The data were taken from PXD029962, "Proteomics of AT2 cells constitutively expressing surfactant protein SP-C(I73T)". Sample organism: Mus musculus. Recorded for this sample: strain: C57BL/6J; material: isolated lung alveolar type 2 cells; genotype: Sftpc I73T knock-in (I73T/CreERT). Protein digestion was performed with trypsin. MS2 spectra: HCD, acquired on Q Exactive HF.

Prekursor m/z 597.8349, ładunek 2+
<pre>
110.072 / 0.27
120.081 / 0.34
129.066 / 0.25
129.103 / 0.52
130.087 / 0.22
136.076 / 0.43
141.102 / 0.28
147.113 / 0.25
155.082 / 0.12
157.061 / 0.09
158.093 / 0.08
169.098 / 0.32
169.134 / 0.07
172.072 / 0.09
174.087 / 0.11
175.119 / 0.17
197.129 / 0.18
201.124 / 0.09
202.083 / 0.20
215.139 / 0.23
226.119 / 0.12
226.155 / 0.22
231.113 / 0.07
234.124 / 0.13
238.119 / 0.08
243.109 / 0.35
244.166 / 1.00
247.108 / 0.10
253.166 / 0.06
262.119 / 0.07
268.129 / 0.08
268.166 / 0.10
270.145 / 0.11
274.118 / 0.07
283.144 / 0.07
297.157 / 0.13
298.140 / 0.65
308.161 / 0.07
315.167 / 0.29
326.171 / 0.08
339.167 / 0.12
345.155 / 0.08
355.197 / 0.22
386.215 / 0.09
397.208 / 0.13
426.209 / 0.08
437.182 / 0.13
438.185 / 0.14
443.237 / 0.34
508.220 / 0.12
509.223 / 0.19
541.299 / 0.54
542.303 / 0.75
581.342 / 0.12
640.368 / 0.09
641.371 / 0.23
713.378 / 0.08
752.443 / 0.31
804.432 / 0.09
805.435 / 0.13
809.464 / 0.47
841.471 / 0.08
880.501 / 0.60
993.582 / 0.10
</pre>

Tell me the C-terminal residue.
R, arginine.

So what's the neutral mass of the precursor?
Multiplying (m/z − 1.00728) by 2 gives a neutral mass of 1193.655 Da.

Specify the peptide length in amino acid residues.
Peptide length = 13 residues.

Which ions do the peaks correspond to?
158.093 y(1)-17; 174.087 a(2); 175.119 y(1); 202.083 b(2); 226.119 internal AGP; 268.166 internal GPL; 297.157 b(3)-18; 298.140 b(3)-17; 315.167 b(3); 386.215 y(4); 426.209 y(5)-17; 443.237 y(5); 542.303 y(6); 880.501 y(10); 993.582 y(11)

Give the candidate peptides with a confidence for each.
NSLAGPLVGPGGR (confidence 99%)

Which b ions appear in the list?
b2 and b3.

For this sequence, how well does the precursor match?
m/z (calc) = 597.8331; error = +3.0 ppm.

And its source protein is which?
Dynein light chain Tctex-type 4 (Dynlt4, Q8CDY7), residues 63 to 75.

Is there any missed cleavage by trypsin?
Count: 0.